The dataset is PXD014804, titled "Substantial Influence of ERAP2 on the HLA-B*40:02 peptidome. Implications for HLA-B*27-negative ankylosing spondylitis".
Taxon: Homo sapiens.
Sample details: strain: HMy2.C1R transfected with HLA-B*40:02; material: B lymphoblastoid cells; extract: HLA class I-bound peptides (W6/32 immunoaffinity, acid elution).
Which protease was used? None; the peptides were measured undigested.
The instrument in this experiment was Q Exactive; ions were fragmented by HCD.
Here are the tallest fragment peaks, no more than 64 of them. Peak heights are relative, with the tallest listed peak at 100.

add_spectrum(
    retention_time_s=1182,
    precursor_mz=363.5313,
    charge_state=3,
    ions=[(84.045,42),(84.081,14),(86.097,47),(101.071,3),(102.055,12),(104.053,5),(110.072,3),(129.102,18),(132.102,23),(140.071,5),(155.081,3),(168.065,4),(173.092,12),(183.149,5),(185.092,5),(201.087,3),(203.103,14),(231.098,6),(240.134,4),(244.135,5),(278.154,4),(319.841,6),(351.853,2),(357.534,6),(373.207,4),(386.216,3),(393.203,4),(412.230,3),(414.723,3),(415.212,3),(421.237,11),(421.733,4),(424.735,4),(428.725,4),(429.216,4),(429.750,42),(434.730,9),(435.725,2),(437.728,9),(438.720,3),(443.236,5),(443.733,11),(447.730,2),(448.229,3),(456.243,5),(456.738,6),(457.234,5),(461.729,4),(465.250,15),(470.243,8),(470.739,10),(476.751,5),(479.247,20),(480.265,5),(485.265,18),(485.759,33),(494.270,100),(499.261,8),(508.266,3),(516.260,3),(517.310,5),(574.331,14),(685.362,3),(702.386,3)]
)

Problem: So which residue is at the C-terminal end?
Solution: Leucine or isoleucine, L/I.

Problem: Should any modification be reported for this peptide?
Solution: The answer is no.

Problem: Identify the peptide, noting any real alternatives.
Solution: TERQGGRTAL 0.99

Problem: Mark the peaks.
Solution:
132.102 y1
517.310 y5
574.331 y6
702.386 y7
429.750 y8(2+)
494.270 y9(2+)
231.098 b2
393.203 b7(2+)
443.733 b8(2+)
479.247 b9(2+)
685.362 y7-17
421.237 y8-17(2+)
485.265 y9-18(2+)
485.759 y9-17(2+)
470.243 b9-18(2+)
470.739 b9-17(2+)
203.103 a2
155.081 internal-TA-18
173.092 internal-TA
386.216 internal-GRTA
84.045 imm(E-18)
86.097 imm(L/I)
101.071 imm(Q)
102.055 imm(E)

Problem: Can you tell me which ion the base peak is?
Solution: The peak at m/z 494.270 belongs to y9(2+), i.e. the last 9 residues (ERQGGRTAL), charge 2+.

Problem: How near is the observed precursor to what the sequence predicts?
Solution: The error is -1.2 ppm relative to the theoretical m/z of 363.5317.

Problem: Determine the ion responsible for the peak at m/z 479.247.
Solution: m/z 479.247 is b9(2+): the first 9 residues (TERQGGRTA), charge 2+.

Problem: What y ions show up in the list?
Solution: y1, y5, y6, y7, y8 and y9.